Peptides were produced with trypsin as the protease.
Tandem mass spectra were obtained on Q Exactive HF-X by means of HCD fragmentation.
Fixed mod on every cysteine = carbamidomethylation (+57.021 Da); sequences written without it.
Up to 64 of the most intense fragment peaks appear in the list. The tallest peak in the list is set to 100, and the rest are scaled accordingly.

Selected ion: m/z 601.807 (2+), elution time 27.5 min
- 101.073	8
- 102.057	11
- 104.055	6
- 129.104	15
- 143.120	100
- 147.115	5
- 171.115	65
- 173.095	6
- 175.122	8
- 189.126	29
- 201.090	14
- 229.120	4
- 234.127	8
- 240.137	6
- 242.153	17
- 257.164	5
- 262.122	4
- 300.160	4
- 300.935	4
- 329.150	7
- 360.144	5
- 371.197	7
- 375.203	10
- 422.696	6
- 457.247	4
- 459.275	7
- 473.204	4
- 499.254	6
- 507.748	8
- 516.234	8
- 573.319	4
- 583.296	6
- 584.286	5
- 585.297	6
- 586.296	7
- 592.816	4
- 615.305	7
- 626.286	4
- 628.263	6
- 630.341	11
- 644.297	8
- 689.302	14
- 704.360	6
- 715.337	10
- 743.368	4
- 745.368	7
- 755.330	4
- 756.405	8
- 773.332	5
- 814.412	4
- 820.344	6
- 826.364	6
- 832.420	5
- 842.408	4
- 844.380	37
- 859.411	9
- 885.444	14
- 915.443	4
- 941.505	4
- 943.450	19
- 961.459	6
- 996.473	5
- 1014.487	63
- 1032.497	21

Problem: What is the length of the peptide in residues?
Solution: 11 amino acid residues.

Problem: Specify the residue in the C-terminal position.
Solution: A = alanine.

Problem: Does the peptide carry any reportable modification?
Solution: No, there is none to report.

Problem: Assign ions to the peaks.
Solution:
143.120: a2
171.115: b2
1014.487: b9
189.126: y2
1032.497: y9
943.450: y8-18
242.153: b3
201.090: internal AE
885.444: b8
102.057: imm(E)
507.748: b9^2
101.073: imm(Q)
756.405: b7
516.234: internal KEEE
329.150: internal AEQ
371.197: b4
704.360: y6
499.254: b5
961.459: y8
173.095: internal AE-28
832.420: y7
996.473: b9-18
257.164: internal QK
300.160: y3-18
814.412: y7-18
457.247: internal AEQK
229.120: internal EV

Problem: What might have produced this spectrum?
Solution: AVAEQKEEEVA
Est. probability: 99%

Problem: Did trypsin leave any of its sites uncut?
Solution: Yes, 1: after K6.

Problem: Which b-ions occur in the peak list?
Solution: b2, b3, b4, b5, b7, b8 and b9.

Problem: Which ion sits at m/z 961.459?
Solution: Peak at m/z 961.459, assigned y8: the last 8 residues (EQKEEEVA), charge 1+.

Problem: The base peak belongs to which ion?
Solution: The peak at m/z 143.120 belongs to a2, i.e. the first 2 residues (AV), charge 1+, minus CO.